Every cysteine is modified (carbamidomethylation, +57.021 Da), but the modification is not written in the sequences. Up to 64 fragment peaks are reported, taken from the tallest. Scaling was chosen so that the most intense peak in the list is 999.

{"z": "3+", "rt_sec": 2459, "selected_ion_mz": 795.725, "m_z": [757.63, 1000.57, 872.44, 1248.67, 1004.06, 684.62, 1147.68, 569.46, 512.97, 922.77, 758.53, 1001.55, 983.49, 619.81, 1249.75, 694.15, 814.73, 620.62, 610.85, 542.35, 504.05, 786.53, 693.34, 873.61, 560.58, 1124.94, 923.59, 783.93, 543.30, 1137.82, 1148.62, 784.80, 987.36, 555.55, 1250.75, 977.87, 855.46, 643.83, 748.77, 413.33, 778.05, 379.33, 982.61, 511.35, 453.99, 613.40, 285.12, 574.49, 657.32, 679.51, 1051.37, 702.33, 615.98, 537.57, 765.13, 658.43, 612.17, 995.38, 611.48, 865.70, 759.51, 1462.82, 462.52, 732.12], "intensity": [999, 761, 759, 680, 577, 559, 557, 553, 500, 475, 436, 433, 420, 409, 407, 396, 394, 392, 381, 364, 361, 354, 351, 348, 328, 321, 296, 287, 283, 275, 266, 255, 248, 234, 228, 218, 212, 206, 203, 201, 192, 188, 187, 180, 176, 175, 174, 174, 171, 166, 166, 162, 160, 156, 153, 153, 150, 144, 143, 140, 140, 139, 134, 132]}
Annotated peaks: 379.33 -> y_3 +GFR, 542.35 -> y_4 +Y, 657.32 -> y_5 +D, 872.44 -> y_7 +NT, 1000.57 -> y_8 +Q, 1147.68 -> y_9 +F, 574.49 -> y_9^2, 1248.67 -> y_10 +T, 1462.82 -> y_12 +TI, 732.12 -> y_12^2, 987.36 -> y_17^2, 1051.37 -> y_18^2 +K, 1124.94 -> y_19^2 +F, 285.12 -> b_2 +HF, 413.33 -> b_3 +K, 462.52 -> b_8^2, 512.97 -> b_9^2 +T, 1137.82 -> b_10 +I, 569.46 -> b_10^2, 619.81 -> b_11^2 +T, 693.34 -> b_12^2 +F, 757.63 -> b_13^2 +Q, 814.73 -> b_14^2 +N, 922.77 -> b_16^2 +TD, 1004.06 -> b_17^2 +Y, 855.46 -> y_7-NH3, 982.61 -> y_8-H2O, 983.49 -> y_8-NH3, 560.58 -> b_10-H2O^2, 684.62 -> b_12-H2O^2, 873.61 -> y_7 M+1, 1001.55 -> y_8 M+1, 1148.62 -> y_9 M+1, 1249.75 -> y_10 M+1
Best match: HFKPGQEVTITFQNTDYGFR
Assignment confidence: confident
Molecular formula: C109H157N29O32
Explained intensity: 65%
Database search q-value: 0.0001
Protein: Large ribosomal subunit protein uL3m (Tb03.5L5.850, Q580R4)
Residues: 237-256
Protein's organism: Trypanosoma brucei
Neutral mass: 2384.153 Da
Stretches of unproven order: P4-V8, G18-R20

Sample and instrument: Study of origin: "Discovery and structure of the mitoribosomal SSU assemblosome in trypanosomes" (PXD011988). This one is from Trypanosoma brucei brucei TREU927. The sample: strain: TREU927; material: affinity-purified mitoribosomal small subunit assembly intermediate. Protease for the digest: trypsin. Run on LTQ Orbitrap Elite. The fragment scans are low resolution (about ±0.5 m/z).